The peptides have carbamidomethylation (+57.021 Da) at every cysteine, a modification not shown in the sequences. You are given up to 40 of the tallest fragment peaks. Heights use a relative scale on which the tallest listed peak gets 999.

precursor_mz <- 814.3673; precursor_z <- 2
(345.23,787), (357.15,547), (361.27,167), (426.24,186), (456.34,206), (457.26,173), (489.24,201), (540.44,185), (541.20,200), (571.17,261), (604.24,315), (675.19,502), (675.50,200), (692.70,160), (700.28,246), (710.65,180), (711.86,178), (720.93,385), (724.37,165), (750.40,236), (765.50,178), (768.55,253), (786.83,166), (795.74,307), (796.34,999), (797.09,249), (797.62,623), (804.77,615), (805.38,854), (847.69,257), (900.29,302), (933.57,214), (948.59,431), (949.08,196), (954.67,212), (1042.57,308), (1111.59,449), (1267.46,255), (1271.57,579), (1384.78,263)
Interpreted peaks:
805.38 parent-H2O 2+
1271.57 y12
357.15 b3
675.19 y7
1111.59 y11
948.59 y10
604.24 y6
1384.78 y13
1267.46 b12
489.24 y5
361.27 y3
692.70 y13 2+
Leading candidate: NEICYTTAADGASVR
Reliability: confident, 99%
Chemical formula: C66H106N20O26S
Monoisotopic mass: 1626.7308 Da
Error: -6.6 ppm
Bonds covered: 8 of 14
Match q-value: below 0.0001
Taxon: Prymnesium parvum
Precursor neutral mass: 1626.720 Da
Order taken from the database: N1-E2, T6-A8, G11-A12, S13-R15

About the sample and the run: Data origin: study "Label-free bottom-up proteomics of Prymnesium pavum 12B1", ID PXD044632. Material from Prymnesium parvum was analysed. Sample details: strain: 12B1; material: lyophilized cell pellet; extract: tryptic peptides (urea/SDS lysate). The protein sample was treated with trypsin for digestion. Acquisition details: instrument Orbitrap Fusion, fragmentation CID. MS2 resolution: low (0.5 m/z tolerance).